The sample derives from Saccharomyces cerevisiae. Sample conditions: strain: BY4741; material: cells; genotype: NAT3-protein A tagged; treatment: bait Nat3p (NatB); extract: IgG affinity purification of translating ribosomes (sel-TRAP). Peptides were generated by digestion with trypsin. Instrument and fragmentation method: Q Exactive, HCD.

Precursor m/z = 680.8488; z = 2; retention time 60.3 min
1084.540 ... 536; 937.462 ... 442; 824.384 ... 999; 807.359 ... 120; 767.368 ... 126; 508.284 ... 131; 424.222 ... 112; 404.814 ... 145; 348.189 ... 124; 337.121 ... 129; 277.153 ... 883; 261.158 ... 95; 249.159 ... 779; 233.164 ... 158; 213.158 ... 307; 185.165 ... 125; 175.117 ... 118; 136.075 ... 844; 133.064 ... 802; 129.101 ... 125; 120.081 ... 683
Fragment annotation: y1 at 175.117, y4 at 508.284, y7 at 767.368, y8 at 824.384, y9 at 937.462, y10 at 1084.540, b2 at 277.153, b3 at 424.222, y8-NH3 at 807.359, a2 at 249.159, internal LF-CO at 233.164, internal LF at 261.158, Imm-F at 120.081, Imm-Y at 136.075
Top hit: YLFLGGSDGYIR (confident)
PTMs: none | Matched intensity: 77% | Protein match: SAGA complex subunit SPT8 (SPT8, P38915) | Location: 189-200 | Species: Saccharomyces cerevisiae | Neutral mass: 1359.683 Da